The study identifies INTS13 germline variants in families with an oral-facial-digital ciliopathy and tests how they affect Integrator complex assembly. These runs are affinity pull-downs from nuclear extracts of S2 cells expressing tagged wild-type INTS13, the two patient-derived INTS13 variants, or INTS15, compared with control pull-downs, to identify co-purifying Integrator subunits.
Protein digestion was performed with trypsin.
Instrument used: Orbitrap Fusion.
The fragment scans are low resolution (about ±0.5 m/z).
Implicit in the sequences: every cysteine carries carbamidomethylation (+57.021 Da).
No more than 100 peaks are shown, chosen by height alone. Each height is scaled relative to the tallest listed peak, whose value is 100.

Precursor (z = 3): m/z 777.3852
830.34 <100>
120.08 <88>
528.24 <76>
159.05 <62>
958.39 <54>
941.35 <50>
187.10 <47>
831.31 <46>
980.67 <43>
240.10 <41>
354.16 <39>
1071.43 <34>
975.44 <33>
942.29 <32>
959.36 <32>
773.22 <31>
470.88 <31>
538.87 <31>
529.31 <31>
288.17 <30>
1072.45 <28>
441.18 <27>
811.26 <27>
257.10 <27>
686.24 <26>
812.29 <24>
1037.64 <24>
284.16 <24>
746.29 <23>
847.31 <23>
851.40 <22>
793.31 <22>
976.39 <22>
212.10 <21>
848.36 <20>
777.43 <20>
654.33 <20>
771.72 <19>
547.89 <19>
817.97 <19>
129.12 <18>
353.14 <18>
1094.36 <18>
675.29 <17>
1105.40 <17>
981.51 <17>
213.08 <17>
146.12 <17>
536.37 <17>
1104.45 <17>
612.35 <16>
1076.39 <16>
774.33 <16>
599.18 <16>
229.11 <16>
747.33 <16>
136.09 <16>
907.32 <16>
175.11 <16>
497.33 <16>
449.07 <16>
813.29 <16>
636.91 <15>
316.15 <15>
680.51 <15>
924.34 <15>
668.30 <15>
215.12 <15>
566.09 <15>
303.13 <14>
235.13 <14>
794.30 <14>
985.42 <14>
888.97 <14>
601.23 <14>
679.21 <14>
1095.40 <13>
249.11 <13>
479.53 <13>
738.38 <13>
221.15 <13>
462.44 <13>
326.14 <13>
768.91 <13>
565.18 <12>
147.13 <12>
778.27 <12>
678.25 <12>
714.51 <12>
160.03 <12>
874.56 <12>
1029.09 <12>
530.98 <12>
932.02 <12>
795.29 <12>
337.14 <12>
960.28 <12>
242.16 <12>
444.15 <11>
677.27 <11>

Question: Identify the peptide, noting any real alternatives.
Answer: QQNPDIDLSTFLQGSSAPFHK
ID confidence: 99%

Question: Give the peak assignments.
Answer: immonium F = 120.08, b2 = 257.10, y2 = 284.16, y4 = 528.24, y4 M+1 = 529.31, y10^2 = 536.37, b5-18 = 565.18, b5-17 = 566.09, y5 = 599.18, y6-18 or a6 = 668.30, b6-17 = 679.21, y6 = 686.24, y7 = 773.22, y7 M+1 = 774.33, b7-18 = 793.31, b7 = 811.26, y15^2 = 817.97, y8 = 830.34, y8 M+1 = 831.31, y16^2 = 874.56, b8-17 = 907.32, b8 = 924.34, y17^2 = 932.02, b18-18^2 or y9-17 = 941.35, y9 = 958.39, y9 M+1 = 959.36, y18^2 = 980.67, y19^2 = 1037.64, y10 = 1071.43, y10 M+1 = 1072.45

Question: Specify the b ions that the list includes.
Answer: b2, b7 and b8.